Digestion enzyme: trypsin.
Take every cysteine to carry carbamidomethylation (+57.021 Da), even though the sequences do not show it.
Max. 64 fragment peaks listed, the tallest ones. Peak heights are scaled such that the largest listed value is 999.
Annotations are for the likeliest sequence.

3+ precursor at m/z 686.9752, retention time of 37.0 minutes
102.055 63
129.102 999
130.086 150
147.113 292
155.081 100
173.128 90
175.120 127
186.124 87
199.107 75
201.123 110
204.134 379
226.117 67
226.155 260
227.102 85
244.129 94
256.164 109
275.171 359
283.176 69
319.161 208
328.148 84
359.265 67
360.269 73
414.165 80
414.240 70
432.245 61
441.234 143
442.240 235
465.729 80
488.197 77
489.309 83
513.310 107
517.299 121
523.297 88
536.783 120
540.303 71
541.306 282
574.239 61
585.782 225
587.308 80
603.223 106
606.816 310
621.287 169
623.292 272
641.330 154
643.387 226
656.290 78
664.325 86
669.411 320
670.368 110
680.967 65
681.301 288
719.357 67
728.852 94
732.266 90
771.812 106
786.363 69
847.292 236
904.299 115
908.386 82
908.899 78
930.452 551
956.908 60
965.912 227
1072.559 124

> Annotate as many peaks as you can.
147.113 -> y1, 204.134 -> y2, 275.171 -> y3, 517.299 -> y5, 719.357 -> y7, 930.452 -> y9, 465.729 -> y9++, 606.816 -> y12++, 664.325 -> y13++, 728.852 -> y14++, 786.363 -> y15++, 908.386 -> y17++, 965.912 -> y18++, 244.129 -> b2, 488.197 -> b4, 603.223 -> b5, 732.266 -> b6, 847.292 -> b7, 771.812 -> b14++, 956.908 -> b18++, 129.102 -> y1-H2O, 130.086 -> y1-NH3, 186.124 -> y2-H2O, 226.117 -> b2-H2O, 227.102 -> b2-NH3, 680.967 -> parent-H2O+++, 681.301 -> parent-NH3+++, 155.081 -> GP internal, 226.155 -> PK internal, 283.176 -> GPK internal, 414.165 -> PNSD internal, 656.290 -> PNSDLE internal, 102.055 -> Imm-E

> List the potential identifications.
KDEDDEN[+0.9840]GPKPNSDLEAGK (prob. 99%)